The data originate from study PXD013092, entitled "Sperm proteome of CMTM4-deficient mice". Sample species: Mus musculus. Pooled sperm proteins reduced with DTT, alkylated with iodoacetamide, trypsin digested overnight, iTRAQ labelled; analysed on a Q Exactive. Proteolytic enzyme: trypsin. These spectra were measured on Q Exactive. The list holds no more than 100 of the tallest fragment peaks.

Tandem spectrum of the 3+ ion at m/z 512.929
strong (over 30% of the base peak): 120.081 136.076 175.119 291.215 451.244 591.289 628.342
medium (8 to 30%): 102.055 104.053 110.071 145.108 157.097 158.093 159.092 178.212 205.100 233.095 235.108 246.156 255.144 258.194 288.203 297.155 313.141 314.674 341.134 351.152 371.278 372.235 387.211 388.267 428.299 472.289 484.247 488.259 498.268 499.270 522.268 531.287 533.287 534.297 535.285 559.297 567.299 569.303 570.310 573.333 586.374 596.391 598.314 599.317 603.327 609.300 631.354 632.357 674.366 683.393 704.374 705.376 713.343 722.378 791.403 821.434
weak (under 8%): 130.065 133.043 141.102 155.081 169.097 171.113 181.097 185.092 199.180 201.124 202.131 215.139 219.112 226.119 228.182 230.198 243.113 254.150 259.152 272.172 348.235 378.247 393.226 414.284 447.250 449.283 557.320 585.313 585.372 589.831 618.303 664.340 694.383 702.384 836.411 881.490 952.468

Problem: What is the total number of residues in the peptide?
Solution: 11 amino acid residues.

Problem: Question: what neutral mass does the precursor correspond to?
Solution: (m/z − 1.00728) × 3 = 1535.765 Da.

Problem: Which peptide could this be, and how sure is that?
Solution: (itraq4)-QNPTMFAWEIR - near certain

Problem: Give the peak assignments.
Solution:
  120.081 imm. F
  175.119 y_1
  145.108 intact tag
  159.092 imm. W
  288.203 y_2
  387.211 b_2
  821.434 y_6
  603.327 y_4
  158.093 y_1-NH3
  674.366 y_5
  104.053 imm. M
  102.055 imm. E
  567.299 b_4-H2O
  585.313 b_4
  557.320 a_4
  952.468 y_7

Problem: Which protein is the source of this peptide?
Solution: Paired box protein Pax-2 (Pax2, P32114), residues 104 to 114 (not unique: other genes encoding it, 3).

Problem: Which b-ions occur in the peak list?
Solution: b2 and b4.